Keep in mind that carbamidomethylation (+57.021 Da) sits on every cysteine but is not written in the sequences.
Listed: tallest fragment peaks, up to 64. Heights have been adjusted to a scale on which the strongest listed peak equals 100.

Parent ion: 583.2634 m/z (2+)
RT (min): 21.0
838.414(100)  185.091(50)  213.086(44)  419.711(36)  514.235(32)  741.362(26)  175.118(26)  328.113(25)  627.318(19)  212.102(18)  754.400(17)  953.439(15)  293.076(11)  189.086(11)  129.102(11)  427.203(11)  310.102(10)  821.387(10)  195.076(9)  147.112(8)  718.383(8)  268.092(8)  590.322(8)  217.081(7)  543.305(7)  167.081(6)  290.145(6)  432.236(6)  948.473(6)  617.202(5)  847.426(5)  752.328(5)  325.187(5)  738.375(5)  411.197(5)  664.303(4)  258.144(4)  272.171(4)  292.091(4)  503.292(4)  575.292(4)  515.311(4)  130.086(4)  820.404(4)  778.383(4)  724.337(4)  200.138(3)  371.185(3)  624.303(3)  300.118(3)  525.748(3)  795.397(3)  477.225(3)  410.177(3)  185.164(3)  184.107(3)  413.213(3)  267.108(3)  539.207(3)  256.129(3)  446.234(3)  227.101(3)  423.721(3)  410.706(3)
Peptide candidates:
* DPDPNLSHDR	99%
Mods: none
Cleavages seen: 9 of 9
Protein match: Synaptopodin-2 (SYNPO2, Q9UMS6)
Taxon: Homo sapiens
Measured neutral mass: 1164.512 Da
Peak labels:
175.118,y1
290.145,y2
427.203,y3
514.235,y4
627.318,y5
741.362,y6
371.185,y6(2+)
838.414,y7
419.711,y7(2+)
953.439,y8
477.225,y8(2+)
525.748,y9(2+)
213.086,b2
328.113,b3
539.207,b5
410.177,y3-NH3
724.337,y6-NH3
820.404,y7-H2O
821.387,y7-NH3
410.706,y7-H2O(2+)
411.197,y7-NH3(2+)
195.076,b2-H2O
310.102,b3-H2O
185.091,a2
300.118,a3
184.107,internal-PN-CO
212.102,internal-PN
325.187,internal-PNL
664.303,internal-PNLSHD

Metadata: The sample was taken from Homo sapiens. Experimental condition: clinical group: histologically normal; time: adult; material: heart; extract: basic reversed-phase peptide fractionation; method: basic reversed-phase fractionation, LTQ Orbitrap Elite; fraction: 18. Ion dissociation was performed by HCD.